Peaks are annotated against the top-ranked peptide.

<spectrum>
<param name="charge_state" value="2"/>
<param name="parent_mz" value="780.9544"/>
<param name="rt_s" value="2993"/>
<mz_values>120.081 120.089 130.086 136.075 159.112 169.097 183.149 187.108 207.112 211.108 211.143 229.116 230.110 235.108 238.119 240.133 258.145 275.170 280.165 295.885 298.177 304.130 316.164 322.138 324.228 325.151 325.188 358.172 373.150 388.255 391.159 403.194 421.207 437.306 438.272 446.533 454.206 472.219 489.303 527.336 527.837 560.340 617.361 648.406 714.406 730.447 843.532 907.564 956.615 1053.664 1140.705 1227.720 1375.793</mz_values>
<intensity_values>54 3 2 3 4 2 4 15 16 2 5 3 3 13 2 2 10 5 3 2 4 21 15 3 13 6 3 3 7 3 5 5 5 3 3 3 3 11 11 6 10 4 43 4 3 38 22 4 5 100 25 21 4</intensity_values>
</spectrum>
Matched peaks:
1053.66,y10
120.08,immonium F
617.36,y6
730.45,y7
1140.71,y11
843.53,y8
304.13,int SFS-H2O
1227.72,y12
207.11,int SF-CO
187.11,b2
316.16,b3-H2O
235.11,int SF
324.23,int PLI
489.30,y4
258.15,y2-NH3
527.34,y10^2
403.19,b4-H2O
211.14,int PL
275.17,y2
421.21,b4
956.62,y9
560.34,y5
159.11,a2
298.18,int SPL
183.15,int PL-CO
388.26,y3
280.17,int SPL-H2O
322.14,int SFS
130.09,y1-NH3
169.10,b2-H2O
Match: VSFSSPLILGATIQK (prob. 99%)
Precursor mass error: +1.3 ppm; Share of listed intensity explained: 84%; Bonds covered: 12 of 14; Source protein: Melanoma-associated antigen B3 (MAGEB3, O15480); Location: 38-52; Organism: Homo sapiens; Measured neutral mass: 1559.894 Da

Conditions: The sample originates from Homo sapiens. Digestion enzyme: trypsin. Fragmentation was done with HCD.